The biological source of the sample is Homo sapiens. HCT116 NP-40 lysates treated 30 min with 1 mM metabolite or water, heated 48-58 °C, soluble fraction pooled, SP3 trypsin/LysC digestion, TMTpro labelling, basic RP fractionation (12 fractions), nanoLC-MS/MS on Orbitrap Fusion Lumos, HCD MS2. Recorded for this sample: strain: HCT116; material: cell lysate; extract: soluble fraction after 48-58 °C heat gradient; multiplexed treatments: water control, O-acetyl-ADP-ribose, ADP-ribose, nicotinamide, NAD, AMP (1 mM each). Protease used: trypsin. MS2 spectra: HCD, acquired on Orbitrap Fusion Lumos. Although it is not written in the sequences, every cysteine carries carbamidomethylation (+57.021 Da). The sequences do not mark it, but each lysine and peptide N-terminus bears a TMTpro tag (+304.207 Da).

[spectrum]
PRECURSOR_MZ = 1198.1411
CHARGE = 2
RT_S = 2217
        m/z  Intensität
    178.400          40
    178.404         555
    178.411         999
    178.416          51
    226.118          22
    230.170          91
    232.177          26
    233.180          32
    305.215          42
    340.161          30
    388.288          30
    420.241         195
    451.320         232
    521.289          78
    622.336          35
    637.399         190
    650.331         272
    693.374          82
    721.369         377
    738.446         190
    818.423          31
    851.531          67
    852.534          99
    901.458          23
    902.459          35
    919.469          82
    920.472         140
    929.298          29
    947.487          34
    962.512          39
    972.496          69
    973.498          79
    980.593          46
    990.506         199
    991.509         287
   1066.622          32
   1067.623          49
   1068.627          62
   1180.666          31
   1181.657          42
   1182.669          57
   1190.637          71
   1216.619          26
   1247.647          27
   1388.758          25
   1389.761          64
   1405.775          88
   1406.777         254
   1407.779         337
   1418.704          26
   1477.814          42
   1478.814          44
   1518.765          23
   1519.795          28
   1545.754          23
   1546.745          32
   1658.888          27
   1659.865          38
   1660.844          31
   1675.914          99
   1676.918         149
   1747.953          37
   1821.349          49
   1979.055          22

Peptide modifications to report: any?
Negative.

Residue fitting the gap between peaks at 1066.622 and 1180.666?
The gap comes to 114.044. The residue that fits is asparagine (N), residue mass 114.043.

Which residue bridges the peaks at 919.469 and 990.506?
Gap: 71.037 | Match: alanine (A) | Residue mass: 71.037

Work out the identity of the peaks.
451.320 y1 | 637.399 y2 | 738.446 y3 | 851.531 y4 | 1066.622 y6 | 1180.666 y7 | 1405.775 y9 | 420.241 b1 | 521.289 b2 | 650.331 b3 | 721.369 b4 | 818.423 b5 | 919.469 b6 | 990.506 b7 | 1388.758 y9-NH3 | 901.458 b6-H2O | 972.496 b7-H2O | 622.336 a3 | 693.374 a4 | 962.512 a7 | 340.161 internal PQN | 305.215 intact tag | 973.498 b7-H2O iso1

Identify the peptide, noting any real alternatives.
DTEAPTAPQNSQLTWK
Confidence in the match: 99%

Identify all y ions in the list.
y1, y2, y3, y4, y6, y7 and y9.